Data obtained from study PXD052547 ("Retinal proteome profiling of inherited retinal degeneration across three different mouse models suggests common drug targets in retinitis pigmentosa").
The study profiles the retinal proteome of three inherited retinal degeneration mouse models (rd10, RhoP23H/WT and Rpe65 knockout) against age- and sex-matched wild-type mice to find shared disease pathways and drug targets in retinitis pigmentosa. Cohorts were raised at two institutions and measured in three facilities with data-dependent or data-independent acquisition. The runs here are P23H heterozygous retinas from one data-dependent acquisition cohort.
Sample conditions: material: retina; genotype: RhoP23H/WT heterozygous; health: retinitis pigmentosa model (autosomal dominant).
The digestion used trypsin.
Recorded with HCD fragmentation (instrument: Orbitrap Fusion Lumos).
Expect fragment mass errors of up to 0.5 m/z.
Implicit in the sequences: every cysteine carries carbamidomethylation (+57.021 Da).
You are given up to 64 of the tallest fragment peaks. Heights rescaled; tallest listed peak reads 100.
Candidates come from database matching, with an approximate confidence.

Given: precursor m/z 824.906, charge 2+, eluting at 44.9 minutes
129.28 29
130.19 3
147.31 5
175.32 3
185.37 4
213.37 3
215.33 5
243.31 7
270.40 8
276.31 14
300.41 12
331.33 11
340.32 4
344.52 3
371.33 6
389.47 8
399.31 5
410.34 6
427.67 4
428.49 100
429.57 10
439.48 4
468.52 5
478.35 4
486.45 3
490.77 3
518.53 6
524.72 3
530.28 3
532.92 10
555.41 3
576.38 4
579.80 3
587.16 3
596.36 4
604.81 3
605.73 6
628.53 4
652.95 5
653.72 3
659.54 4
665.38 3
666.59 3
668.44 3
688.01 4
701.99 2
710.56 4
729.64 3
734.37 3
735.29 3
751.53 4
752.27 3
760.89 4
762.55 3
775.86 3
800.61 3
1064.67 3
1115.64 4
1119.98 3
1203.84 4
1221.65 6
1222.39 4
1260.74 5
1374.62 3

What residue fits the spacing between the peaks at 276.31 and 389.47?
Difference 113.16, in line with leucine or isoleucine (L/I) (residue mass 113.08).

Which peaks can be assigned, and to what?
y1-H2O = 129.28; y1 = 147.31; b2 = 276.31; y3 = 331.33; b3-H2O = 371.33; b3 = 389.47; y4-H2O = 410.34; y4 = 428.49; y4 M+1 = 429.57; b4 = 518.53; y6 = 628.53; y14^2+ = 751.53; y8 = 800.61; b11-H2O = 1203.84; b11 = 1221.65; y12 = 1260.74

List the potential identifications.
FKLESEDGDSIPPSK (0.99)

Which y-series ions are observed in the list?
y1, y3, y4, y6, y8, y12 and y14.